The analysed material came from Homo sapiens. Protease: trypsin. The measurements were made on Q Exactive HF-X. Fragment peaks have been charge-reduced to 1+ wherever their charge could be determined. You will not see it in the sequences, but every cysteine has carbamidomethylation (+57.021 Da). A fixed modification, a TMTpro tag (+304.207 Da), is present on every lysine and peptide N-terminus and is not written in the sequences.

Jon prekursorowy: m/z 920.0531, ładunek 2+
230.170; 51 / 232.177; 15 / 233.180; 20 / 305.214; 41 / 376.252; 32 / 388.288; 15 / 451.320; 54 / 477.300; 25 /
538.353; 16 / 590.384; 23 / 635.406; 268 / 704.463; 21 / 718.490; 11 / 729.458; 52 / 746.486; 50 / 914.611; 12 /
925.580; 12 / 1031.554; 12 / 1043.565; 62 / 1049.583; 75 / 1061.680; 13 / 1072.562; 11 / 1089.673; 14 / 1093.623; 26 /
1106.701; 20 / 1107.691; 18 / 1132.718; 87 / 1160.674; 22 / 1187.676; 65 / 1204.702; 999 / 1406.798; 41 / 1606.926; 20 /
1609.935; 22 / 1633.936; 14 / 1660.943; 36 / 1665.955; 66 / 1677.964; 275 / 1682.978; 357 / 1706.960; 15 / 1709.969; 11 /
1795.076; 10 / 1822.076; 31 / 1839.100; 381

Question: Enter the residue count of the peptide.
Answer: 11 residues in total.

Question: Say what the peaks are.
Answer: 451.320 = y1 +K, 538.353 = y2 +S, 635.406 = y3 +P, 1093.623 = y7, 376.252 = b1 +A, 477.300 = b2 +T, 590.384 = b3 +I, 746.486 = b4 +R, 1089.673 = b7 +PVF, 1204.702 = b8 +D, 729.458 = b4-NH3, 925.580 = b6-NH3, 1187.676 = b8-NH3, 718.490 = a4, 1061.680 = a7, 1839.100 = precursor, 305.214 = cleaved tag

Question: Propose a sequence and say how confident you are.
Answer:
1. ATIRPVFDPSK (0.99)

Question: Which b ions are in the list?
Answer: b1, b2, b3, b4, b7 and b8.

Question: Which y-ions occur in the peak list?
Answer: y1, y2, y3 and y7.